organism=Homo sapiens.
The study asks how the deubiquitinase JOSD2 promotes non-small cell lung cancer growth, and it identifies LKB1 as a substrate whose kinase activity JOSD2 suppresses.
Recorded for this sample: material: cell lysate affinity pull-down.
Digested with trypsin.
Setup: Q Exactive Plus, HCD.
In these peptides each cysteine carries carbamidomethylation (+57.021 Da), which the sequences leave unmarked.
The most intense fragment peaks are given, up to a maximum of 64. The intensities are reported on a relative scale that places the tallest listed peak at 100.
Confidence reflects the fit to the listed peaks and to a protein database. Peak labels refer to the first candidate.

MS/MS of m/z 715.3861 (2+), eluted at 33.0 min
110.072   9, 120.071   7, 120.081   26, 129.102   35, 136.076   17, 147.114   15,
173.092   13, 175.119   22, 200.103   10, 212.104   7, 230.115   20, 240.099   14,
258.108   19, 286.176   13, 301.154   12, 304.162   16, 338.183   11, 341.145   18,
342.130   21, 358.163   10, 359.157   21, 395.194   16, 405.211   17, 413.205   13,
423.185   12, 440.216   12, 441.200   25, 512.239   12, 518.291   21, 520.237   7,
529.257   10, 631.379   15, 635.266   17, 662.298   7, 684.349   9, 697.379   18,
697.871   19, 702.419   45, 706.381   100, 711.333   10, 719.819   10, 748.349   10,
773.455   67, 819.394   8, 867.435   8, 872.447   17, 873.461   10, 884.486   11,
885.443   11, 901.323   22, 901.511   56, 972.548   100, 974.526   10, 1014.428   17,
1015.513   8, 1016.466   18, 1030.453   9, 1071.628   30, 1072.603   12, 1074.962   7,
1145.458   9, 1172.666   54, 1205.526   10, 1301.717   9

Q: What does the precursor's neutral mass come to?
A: Result 1428.758 Da; calc: (m/z − 1.00728) × 2.

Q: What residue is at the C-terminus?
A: It is arginine (R).

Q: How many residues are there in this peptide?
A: 13 amino acid residues.

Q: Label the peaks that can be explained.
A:
* 175.119 = y1
* 304.162 = y2
* 405.211 = y3
* 518.291 = y4
* 631.379 = y5
* 702.419 = y6
* 773.455 = y7
* 901.511 = y8
* 972.548 = y9
* 1071.628 = y10
* 1172.666 = y11
* 1301.717 = y12
* 258.108 = b2
* 359.157 = b3
* 529.257 = b5
* 884.486 = y8-NH3
* 240.099 = b2-H2O
* 341.145 = b3-H2O
* 342.130 = b3-NH3
* 440.216 = b4-H2O
* 441.200 = b4-NH3
* 512.239 = b5-NH3
* 711.333 = b7-NH3
* 230.115 = a2
* 706.381 = precursor-H2O++
* 200.103 = AQ internal

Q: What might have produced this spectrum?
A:
1. QETVAQAALLTER, probability 99%

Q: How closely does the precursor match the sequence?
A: Taking 715.3859 as the calculated m/z, the error equals +0.3 ppm.

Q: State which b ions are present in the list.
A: b2, b3 and b5.